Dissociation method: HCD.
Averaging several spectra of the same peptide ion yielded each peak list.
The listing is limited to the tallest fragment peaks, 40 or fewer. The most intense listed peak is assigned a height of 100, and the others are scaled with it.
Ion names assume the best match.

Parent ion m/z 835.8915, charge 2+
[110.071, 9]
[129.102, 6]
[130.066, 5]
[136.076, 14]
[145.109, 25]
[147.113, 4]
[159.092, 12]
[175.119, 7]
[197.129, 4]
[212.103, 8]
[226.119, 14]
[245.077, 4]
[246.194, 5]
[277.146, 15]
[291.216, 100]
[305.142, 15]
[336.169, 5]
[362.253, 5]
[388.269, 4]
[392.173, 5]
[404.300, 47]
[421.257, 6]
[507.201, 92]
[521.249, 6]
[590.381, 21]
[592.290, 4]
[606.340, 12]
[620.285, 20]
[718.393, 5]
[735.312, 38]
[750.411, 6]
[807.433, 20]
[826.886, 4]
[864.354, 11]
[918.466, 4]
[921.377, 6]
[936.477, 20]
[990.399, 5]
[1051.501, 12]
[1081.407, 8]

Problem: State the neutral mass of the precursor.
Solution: 1669.768 Da; that is (m/z − 1.00728) times 2.

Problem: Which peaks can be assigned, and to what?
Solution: intact tag (145.109), Imm-W (159.092), internal DE (245.077), a1 (277.146), y1 (291.216), b1 (305.142), b2 (392.173), y2 (404.300), b3 (507.201), y3 (590.381), a4 (592.290), b4 (620.285), b5 (735.312), y4 (750.411), y5 (807.433), p-H2O²⁺ (826.886), b6 (864.354), y6-H2O (918.466), b7 (921.377), y6 (936.477), y7 (1051.501), b8 (1081.407)

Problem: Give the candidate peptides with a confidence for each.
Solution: {"(+144.10)-C(+57.02)SDIDEGC(+57.02)WIK(+144.10)": "99%"}

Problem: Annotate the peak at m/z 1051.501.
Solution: The signal at m/z 1051.501 is annotated y7: the last 7 residues (DEGCWIK), charge 1+.